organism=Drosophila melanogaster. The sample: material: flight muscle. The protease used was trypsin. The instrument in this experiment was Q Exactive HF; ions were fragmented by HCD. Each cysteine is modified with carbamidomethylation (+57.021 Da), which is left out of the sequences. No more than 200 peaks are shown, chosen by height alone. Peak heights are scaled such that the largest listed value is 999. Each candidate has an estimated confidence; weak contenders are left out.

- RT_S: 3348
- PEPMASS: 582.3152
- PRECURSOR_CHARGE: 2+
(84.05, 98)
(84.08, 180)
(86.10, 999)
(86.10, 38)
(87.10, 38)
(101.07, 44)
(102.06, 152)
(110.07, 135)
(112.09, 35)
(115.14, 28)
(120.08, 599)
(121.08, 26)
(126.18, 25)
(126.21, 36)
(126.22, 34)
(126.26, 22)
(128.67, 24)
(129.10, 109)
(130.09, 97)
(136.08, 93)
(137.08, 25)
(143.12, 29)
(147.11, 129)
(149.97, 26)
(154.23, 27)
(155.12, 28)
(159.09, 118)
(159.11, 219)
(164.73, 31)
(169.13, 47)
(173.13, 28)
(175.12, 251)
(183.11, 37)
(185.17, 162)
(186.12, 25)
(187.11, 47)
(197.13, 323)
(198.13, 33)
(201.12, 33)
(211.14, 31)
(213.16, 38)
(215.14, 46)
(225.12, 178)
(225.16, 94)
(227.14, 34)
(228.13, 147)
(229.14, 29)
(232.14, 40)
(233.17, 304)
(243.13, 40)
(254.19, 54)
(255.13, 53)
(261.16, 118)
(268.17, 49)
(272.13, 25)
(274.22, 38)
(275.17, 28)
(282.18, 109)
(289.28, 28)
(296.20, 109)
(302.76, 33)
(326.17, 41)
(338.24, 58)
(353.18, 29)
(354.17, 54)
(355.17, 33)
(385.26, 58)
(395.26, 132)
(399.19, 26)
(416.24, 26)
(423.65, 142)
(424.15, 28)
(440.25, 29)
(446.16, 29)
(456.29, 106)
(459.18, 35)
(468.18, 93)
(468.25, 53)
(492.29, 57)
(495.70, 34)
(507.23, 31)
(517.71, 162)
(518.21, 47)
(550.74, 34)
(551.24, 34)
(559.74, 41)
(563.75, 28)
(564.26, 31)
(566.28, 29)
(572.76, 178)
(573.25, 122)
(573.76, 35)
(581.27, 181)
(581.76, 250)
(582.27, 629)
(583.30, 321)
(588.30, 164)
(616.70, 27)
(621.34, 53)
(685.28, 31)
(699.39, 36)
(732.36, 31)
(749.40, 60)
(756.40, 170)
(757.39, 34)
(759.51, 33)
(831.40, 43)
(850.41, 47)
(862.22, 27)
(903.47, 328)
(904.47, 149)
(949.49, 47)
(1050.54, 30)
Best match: IFFGNEAPIR
Match probability: 0.99
PTMs: none; Elemental formula: C55H82N14O14; Calculated monoisotopic mass: 1162.6135 Da; Precursor mass error: +2.0 ppm; Share of listed intensity explained: 33%; Bonds covered: 7 of 9; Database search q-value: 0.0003; Source protein: Muscle-specific protein 300 kDa (Msp300, M9MRD1); Residues: 7600-7609; Taxon: Drosophila melanogaster; Stretches of unproven order: N5-E6, P8-I9
Fragment ions: y1+ +R = 175.12 | y3+ +PI = 385.26 | y4+ +A = 456.29 | y6+ +NE = 699.39 | y7+ +G = 756.40 | y8+ +F = 903.47 | y9+ +F = 1050.54 | b2+ +IF = 261.16 | a2+ = 233.17 | internal API = 282.18 | imm. E-H2O = 84.05 | imm. L/I = 86.10 | imm. E = 102.06 | imm. R-NH3 = 112.09 | imm. F = 120.08 | imm. L/I isotope = 87.10 | imm. F isotope = 121.08 | y7+ isotope = 757.39